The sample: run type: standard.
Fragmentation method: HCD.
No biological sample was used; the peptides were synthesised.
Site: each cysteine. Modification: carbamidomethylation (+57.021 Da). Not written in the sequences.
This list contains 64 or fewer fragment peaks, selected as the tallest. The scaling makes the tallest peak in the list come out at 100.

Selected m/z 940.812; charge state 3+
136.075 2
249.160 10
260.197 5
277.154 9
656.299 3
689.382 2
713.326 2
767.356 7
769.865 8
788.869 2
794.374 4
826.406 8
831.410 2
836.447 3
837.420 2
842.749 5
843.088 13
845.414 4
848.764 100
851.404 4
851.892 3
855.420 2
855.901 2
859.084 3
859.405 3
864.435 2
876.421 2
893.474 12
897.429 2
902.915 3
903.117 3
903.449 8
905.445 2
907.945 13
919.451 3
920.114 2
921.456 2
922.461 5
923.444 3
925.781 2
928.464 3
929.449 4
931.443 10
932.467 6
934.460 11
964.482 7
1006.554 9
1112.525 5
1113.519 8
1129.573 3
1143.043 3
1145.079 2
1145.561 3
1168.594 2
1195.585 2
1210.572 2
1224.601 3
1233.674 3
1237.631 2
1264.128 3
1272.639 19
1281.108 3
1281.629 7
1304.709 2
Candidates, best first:
* LYPGTGSKSDHGTSQANILGFSGIGDIK - strong
Mods: none | Monoisotopic mass: 2819.4090 Da | Matched intensity: 57% | Neutral mass: 2819.414 Da
Assignments:
ion	m/z
y26+++	848.764
y26++	1272.639
b18++	907.945
y9	893.474
a2	249.160
y10	1006.554
b2	277.154
y27+++ isotope	903.449
b19++	964.482
y2	260.197
b17++	851.404
b16++	794.374
b26++	1281.108
y27+++	903.117
y12	1233.674
y8	836.447
y26-NH3++	1264.128
y24++	1195.585
Imm-Y	136.075
y7	689.382
y23++	1145.079
y13	1304.709